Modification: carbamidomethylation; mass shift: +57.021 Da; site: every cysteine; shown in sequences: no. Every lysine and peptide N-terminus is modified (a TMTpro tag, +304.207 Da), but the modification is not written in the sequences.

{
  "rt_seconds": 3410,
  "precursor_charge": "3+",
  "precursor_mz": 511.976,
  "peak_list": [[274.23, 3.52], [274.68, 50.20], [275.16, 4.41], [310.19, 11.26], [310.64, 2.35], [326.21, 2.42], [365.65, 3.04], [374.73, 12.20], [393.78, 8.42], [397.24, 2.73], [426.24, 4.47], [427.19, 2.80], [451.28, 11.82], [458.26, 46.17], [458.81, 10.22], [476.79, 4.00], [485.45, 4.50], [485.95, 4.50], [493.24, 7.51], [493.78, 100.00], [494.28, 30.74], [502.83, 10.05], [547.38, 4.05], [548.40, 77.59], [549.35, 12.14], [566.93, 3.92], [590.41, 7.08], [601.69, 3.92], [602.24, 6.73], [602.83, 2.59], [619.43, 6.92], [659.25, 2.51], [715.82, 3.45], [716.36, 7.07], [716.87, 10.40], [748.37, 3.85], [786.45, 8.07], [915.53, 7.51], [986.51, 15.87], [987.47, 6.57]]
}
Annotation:
| m/z | ion |
|---|---|
| 451.28 | y(1) |
| 548.40 | y(2) |
| 274.68 | y(2)^2 |
| 619.43 | y(3) |
| 310.19 | y(3)^2 |
| 748.37 | y(4) |
| 374.73 | y(4)^2 |
| 590.41 | b(3) |
| 786.45 | b(5) |
| 393.78 | b(5)^2 |
| 915.53 | b(6) |
| 458.26 | b(6)^2 |
| 986.51 | b(7) |
| 493.78 | b(7)^2 |
| 549.35 | y(2)+i |
| 987.47 | b(7)+i |
Call: VGEPVEAPK
Estimated confidence: 0.99
Calculated monoisotopic mass: 1532.9059 Da
Explained intensity: 73%
Backbone bonds with an ion: 5 of 8
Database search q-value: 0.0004
Protein match: 1-acyl-sn-glycerol-3-phosphate acyltransferase (KY5_0900, A0A291Q331)
Organism: Streptomyces formicae
Neutral mass: 1532.906 Da
Residues whose order the peaks leave open: V1-E3, P4-V5

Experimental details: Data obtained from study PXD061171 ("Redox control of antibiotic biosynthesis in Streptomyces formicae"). The material is from Streptomyces formicae. Sample details: material: whole-cell biomass; medium: SFM agar; time: 5 days growth. The proteins underwent trypsin digestion. The spectra come from Orbitrap Eclipse, and fragmentation was by CID. The fragment scans are low resolution (about ±0.5 m/z).